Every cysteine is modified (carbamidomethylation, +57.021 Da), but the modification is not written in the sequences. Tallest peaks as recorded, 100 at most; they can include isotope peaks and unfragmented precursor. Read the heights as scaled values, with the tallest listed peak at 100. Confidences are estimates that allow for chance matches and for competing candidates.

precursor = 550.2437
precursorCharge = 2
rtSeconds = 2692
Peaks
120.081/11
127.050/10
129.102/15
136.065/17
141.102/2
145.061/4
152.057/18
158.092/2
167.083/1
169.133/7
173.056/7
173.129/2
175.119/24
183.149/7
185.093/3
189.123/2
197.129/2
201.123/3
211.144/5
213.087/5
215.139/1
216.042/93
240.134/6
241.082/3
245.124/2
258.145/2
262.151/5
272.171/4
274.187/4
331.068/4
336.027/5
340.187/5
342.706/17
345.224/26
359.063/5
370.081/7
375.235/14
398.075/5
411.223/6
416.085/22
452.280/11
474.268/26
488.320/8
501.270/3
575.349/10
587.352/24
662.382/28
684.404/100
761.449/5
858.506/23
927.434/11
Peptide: GDY(+79.97)PLEAVR
Estimated confidence: very strong, 99%
Close rivals: -
Intensity explained: 63% | Protein: Pyruvate kinase PKM (PKM, P14618) | Residues: 368-376 | Residues the ladder does not order: G1-D2
Ions assigned:
m/z 175.119: y1
m/z 274.187: y2
m/z 345.224: y3
m/z 474.268: y4
m/z 587.352: y5
m/z 684.404: y6
m/z 342.706: y6^2+
m/z 927.434: y7
m/z 173.056: b2
m/z 416.085: b3
m/z 158.092: y1-17
m/z 398.075: b3-18
m/z 145.061: a2
m/z 183.149: internal PL-28
m/z 211.144: internal PL
m/z 331.068: internal DY(+79.97)-28
m/z 340.187: internal PLE
m/z 359.063: internal DY(+79.97)
m/z 411.223: internal PLEA
m/z 216.042: immonium Y(ph)

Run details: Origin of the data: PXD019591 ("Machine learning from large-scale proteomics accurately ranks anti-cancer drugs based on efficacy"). In terms of species, the sample is from Homo sapiens. Sample conditions: material: cancer cell line. The protein sample was treated with trypsin for digestion. The mass spectrometer used for acquisition was Q Exactive Plus.